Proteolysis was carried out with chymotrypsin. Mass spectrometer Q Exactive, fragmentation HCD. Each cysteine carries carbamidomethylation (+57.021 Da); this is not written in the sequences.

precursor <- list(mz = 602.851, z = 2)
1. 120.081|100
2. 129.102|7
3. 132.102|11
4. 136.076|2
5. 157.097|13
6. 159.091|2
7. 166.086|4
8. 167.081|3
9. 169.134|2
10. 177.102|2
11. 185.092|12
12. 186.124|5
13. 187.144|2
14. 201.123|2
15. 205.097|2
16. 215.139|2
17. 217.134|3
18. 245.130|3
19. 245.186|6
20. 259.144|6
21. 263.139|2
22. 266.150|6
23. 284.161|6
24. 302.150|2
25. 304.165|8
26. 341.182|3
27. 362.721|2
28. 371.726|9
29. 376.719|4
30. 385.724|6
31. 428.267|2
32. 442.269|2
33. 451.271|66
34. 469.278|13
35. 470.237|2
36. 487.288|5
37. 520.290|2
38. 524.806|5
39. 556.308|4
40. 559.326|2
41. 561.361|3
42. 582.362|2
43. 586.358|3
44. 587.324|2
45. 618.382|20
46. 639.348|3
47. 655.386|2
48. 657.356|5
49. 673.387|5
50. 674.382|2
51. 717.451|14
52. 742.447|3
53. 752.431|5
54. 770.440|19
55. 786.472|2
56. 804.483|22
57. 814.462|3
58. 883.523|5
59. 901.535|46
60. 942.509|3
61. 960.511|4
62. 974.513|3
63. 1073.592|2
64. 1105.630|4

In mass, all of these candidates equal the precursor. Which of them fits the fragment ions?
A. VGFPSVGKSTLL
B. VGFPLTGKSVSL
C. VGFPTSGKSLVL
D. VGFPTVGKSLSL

A, sequence VGFPSVGKSTLL. Totals of matched b and y ions: 15 for A, 9 for B, 10 for C and 9 for D.

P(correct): 99%
What each peak is: 132.102 = y1+ | 245.186 = y2+ | 561.361 = y5+ | 618.382 = y6+ | 717.451 = y7+ | 804.483 = y8+ | 901.535 = y9+ | 451.271 = y9++ | 524.806 = y10++ | 1105.630 = y11+ | 157.097 = b2+ | 304.165 = b3+ | 587.324 = b6+ | 960.511 = b10+ | 1073.592 = b11+ | 786.472 = y8-H2O+ | 883.523 = y9-H2O+ | 442.269 = y9-H2O++ | 470.237 = b5-H2O+ | 942.509 = b10-H2O+ | 129.102 = a2+ | 559.326 = a6+ | 167.081 = int(PS-H2O) | 177.102 = int(GF-CO) | 185.092 = int(PS) | 186.124 = int(GK) | 187.144 = int(TL-CO) | 205.097 = int(GF) | 215.139 = int(TL) | 217.134 = int(FP-CO) | 245.130 = int(FP) | 266.150 = int(PSV-H2O) | 284.161 = int(PSV) | 302.150 = int(GFP) | 341.182 = int(PSVG) | 469.278 = int(PSVGK) | 556.308 = int(PSVGKS) | 120.081 = F immonium